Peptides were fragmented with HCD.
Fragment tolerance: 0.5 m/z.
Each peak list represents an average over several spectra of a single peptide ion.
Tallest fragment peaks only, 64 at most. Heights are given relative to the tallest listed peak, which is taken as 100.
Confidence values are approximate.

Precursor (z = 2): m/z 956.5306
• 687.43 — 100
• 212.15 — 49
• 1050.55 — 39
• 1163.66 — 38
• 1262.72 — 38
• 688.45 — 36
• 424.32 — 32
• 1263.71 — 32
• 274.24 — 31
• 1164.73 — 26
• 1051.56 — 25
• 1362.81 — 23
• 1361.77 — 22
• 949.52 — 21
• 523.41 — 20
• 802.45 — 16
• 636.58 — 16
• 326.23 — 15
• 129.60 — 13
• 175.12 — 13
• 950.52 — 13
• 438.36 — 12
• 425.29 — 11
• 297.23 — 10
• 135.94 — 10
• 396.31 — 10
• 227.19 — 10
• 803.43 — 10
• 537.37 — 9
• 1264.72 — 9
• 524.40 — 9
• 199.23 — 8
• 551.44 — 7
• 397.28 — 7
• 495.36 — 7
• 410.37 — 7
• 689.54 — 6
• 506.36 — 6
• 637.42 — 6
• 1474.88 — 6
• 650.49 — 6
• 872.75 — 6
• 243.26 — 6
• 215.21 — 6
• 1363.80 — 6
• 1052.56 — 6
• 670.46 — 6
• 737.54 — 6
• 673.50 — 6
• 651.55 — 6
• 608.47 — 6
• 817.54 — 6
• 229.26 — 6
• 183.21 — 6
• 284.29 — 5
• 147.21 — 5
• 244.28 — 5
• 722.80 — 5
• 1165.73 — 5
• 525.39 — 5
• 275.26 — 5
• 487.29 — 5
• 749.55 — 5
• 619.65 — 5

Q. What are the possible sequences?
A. ILPNIVVLTFDPNSDVR, probability 99%

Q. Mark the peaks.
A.
y6	687.43
y9	1050.55
y10	1163.66
y11	1262.72
y6 iso1	688.45
y11 iso1	1263.71
y2	274.24
y10 iso1	1164.73
y9 iso1	1051.56
y12 iso1	1362.81
y12	1361.77
y8	949.52
a5	523.41
y7	802.45
y1	175.12
y8 iso1	950.52
b4	438.36
b2	227.19
y7 iso1	803.43
a2	199.23
b5	551.44
a4	410.37
y13	1474.88
b6	650.49
y6-NH3	670.46
b7	749.55

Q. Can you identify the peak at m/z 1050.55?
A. The peak at m/z 1050.55 comes from y9, that is, the last 9 residues (TFDPNSDVR), charge 1+.